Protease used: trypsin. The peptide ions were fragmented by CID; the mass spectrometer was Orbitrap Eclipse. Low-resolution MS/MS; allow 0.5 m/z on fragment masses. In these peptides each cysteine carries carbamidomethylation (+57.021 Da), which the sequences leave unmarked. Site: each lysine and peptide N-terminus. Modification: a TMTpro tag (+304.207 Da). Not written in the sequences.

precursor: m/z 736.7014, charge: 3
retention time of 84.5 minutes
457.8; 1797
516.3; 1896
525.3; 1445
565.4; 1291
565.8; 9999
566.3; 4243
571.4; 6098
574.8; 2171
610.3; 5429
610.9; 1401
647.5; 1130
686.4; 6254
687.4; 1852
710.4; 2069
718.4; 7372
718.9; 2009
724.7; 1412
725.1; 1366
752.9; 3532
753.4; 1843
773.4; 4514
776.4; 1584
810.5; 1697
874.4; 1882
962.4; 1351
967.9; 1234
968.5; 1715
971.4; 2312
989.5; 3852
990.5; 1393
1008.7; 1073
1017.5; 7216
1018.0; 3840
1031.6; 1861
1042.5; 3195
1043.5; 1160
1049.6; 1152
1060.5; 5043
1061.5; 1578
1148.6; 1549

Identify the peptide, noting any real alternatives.
WGVEWSVADTSDPEAVR
Posterior probability: 0.99

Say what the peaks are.
b6 2+	525.3
y5	571.4
b8 2+	610.3
b3	647.5
y6	686.4
y6 isotope	687.4
b10 2+	718.4
b11-H2O 2+	752.9
y7	773.4
b4	776.4
b12-H2O 2+	810.5
y8	874.4
b5	962.4
b15 2+	968.5
y9-H2O	971.4
y9	989.5
y9 isotope	990.5
b16-H2O 2+	1008.7
b16 2+	1017.5
b6-H2O	1031.6
b6	1049.6
y10	1060.5
y10 isotope	1061.5
b7	1148.6

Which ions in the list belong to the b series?
b3, b4, b5, b6, b7, b8, b10, b15 and b16.

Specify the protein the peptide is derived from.
Cystathionine gamma-synthase (KY5_5095, A0A291QF77), residues 121 to 137.